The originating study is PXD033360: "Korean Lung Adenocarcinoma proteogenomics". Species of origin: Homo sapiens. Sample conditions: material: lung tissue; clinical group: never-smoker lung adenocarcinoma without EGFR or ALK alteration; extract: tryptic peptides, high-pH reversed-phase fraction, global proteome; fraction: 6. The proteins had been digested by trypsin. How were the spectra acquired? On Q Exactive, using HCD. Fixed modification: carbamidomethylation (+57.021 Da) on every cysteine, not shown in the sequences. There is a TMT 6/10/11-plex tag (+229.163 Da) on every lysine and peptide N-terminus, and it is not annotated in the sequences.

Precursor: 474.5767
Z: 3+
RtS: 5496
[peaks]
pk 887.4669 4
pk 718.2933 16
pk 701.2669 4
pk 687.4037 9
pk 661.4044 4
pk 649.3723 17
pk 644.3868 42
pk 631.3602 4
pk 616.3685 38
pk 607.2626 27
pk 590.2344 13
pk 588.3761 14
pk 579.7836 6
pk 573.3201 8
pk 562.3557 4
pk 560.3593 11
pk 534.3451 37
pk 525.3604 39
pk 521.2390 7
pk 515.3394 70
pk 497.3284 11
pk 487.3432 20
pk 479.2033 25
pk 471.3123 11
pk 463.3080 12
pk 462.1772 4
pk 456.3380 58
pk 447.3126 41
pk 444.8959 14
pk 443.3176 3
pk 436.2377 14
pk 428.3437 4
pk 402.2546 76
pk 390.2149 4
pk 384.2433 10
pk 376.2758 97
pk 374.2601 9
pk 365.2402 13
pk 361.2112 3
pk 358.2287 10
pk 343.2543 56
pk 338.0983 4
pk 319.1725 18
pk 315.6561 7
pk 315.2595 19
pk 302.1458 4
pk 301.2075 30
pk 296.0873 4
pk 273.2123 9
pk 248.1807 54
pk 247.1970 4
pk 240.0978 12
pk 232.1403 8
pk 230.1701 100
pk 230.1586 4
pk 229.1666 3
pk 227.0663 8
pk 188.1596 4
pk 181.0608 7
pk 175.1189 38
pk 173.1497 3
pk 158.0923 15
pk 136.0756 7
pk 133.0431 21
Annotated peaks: 175.1189 [y1 +R], 232.1403 [y2 +G], 319.1725 [y3 +S], 479.2033 [y4 +C], 607.2626 [y5 +Q], 343.2543 [b1 +I], 456.3380 [b2 +I], 616.3685 [b3 +C], 687.4037 [b4 +A], 158.0923 [y1-NH3], 302.1458 [y3-NH3], 462.1772 [y4-NH3], 590.2344 [y5-NH3], 718.2933 [y6-NH3], 315.2595 [a1], 428.3437 [a2], 588.3761 [a3], 133.0431 [imm C(cam)], 230.1701 [whole tag]
Best hit: IICAQQCSGR, 0.99
Mods: only the fixed ones
Formula: C54[13C]4H101N18[15N]O18S2
Calculated monoisotopic mass: 1420.7118 Da
Mass error: -2.5 ppm
Intensity explained: 39%
Backbone bonds with an ion: 9 of 9
Source protein: Epidermal growth factor receptor (EGFR, P00533)
Location: 213-222
Protein's organism: Homo sapiens
Likely interfering peptide: ATLEQDSAK [z=3] - 376.2758 [y1], 402.2546 [b2], 447.3126 [y2], 515.3394 [b3], 534.3451 [y3], 649.3723 [y4], 887.4669 [b6]